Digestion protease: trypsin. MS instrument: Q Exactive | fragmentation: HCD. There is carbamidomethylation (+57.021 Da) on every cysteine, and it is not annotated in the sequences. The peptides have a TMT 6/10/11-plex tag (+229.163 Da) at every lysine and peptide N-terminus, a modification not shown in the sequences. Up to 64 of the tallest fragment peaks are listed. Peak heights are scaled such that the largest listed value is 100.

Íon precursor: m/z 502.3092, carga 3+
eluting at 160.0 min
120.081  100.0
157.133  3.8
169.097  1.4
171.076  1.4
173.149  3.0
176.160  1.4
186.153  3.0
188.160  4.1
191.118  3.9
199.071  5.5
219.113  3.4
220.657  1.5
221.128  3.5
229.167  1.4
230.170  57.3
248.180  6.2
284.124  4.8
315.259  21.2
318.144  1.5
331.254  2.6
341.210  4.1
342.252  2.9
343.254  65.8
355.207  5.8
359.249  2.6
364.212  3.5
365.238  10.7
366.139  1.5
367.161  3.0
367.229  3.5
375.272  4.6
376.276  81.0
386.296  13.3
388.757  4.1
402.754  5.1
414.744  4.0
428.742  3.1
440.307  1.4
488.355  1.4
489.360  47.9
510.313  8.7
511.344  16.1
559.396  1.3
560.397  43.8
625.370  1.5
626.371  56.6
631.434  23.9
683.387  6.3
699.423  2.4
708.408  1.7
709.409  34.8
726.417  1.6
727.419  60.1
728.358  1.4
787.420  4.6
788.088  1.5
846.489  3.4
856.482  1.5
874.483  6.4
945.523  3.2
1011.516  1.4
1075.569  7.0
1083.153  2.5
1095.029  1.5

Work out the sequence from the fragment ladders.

The uncharged mass of the precursor at m/z 502.3092 (3+) is 1503.906 Da.

y-ion ladder, read starting at the C-terminus, from H2O plus a proton (19.018):
y1 376.276: +357.258 = K(+229.16)
y2 489.360: +113.084 = L/I
y3 560.397: +71.037 = A
y4 631.434: +71.037 = A
From: last y ion; to: whole peptide (MH+); difference: 873.48 = a stretch that the mass alone does not identify

From the N-terminus, the b series, with one proton (1.007) as its origin:
b1 343.254: +342.247 = L/I with the terminal +229.16
b2 440.307: +97.053 = P
b3 511.344: +71.037 = A
b4 626.371: +115.027 = D
b5 727.419: +101.048 = T
b6 874.483: +147.064 = F
b7 945.523: +71.040 = A
Delta mass, final b ion to full peptide (MH+ minus water): 541.38 = a stretch that the mass alone does not identify

matched_peptide = IPADTFAALK; calculated_mass = 1503.907 Da. The masses do not tell L from I, so that choice is not read from the ladders.

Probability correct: 99%
Assignments: 120.081 is imm F, 169.097 is int(PA), 191.118 is int(FA-CO), 219.113 is int(FA), 230.170 is cleaved tag, 284.124 is int(PAD), 315.259 is a1, 343.254 is b1, 359.249 is y1-NH3, 376.276 is y1, 440.307 is b2, 489.360 is y2, 511.344 is b3, 560.397 is y3, 626.371 is b4, 631.434 is y4, 699.423 is a5, 709.409 is b5-H2O, 727.419 is b5, 846.489 is a6, 856.482 is b6-H2O, 874.483 is b6, 945.523 is b7